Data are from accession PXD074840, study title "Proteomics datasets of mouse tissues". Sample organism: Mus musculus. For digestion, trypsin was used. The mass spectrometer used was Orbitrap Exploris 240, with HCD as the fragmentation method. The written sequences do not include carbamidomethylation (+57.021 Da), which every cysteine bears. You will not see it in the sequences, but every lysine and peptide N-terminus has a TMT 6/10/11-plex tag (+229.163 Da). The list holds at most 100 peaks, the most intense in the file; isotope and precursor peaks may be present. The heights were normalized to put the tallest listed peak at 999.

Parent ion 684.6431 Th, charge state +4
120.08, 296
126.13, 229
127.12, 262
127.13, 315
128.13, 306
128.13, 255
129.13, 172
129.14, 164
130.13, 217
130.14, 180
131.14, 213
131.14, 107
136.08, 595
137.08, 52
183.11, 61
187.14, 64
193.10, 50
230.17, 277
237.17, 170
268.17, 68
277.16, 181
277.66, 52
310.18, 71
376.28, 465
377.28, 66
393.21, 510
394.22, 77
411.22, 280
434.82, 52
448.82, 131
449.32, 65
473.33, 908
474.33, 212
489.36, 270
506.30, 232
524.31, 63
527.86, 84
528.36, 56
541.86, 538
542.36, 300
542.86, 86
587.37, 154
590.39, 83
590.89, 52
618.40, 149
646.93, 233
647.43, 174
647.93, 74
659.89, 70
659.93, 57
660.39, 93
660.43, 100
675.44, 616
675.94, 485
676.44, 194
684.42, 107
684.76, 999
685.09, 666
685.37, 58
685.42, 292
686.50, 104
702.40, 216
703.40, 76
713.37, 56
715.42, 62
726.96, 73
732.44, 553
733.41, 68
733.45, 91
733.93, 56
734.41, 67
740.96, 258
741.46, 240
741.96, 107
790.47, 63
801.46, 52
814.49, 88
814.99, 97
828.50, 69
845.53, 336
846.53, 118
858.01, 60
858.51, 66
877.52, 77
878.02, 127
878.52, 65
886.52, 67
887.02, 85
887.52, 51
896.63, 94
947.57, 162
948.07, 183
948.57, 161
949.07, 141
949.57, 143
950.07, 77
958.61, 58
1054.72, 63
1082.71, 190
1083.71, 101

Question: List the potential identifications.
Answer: VKPIWPIGMFSGYVDNPK (prob. 99%)

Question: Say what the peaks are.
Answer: 120.08 is Imm-F, 126.13 is tag reporter, 127.12 is tag reporter, 127.13 is tag reporter, 128.13 is tag reporter, 128.13 is tag reporter, 129.13 is tag reporter, 129.14 is tag reporter, 130.13 is tag reporter, 130.14 is tag reporter, 131.14 is tag reporter, 131.14 is tag reporter, 136.08 is Imm-Y, 137.08 is Imm-Y isotope, 230.17 is whole tag, 237.17 is y2++, 268.17 is int(PIG), 376.28 is y1, 377.28 is y1 isotope, 448.82 is b4++, 449.32 is b4++ isotope, 473.33 is y2, 474.33 is y2 isotope, 541.86 is b5++, 542.36 is b5++ isotope, 542.86 is b5++ 2nd isotope, 587.37 is y3, 590.39 is b6++, 590.89 is b6++ isotope, 646.93 is b7++, 647.43 is b7++ isotope, 647.93 is b7++ 2nd isotope, 675.44 is b8++, 675.94 is b8++ isotope, 676.44 is b8++ 2nd isotope, 686.50 is b2, 702.40 is y4, 703.40 is y4 isotope, 732.44 is b9-NH3++, 740.96 is b9++, 741.46 is b9++ isotope, 741.96 is b9++ 2nd isotope, 801.46 is y5, 814.49 is b10++, 814.99 is b10++ isotope, 858.01 is b11++, 858.51 is b11++ isotope, 877.52 is b12-H2O++, 878.02 is b12-H2O++ isotope, 878.52 is b12-H2O++ 2nd isotope, 886.52 is b12++, 887.02 is b12++ isotope, 887.52 is b12++ 2nd isotope, 896.63 is b4, 1054.72 is a5, 1082.71 is b5, 1083.71 is b5 isotope

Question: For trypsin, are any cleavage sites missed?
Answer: No site was missed.

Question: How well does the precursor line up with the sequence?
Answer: Taking 684.6445 as the calculated m/z, the error equals -2.0 ppm.

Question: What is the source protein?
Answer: Acyl-coenzyme A synthetase ACSM2, mitochondrial (Acsm2, Q8K0L3), residues 415 to 432.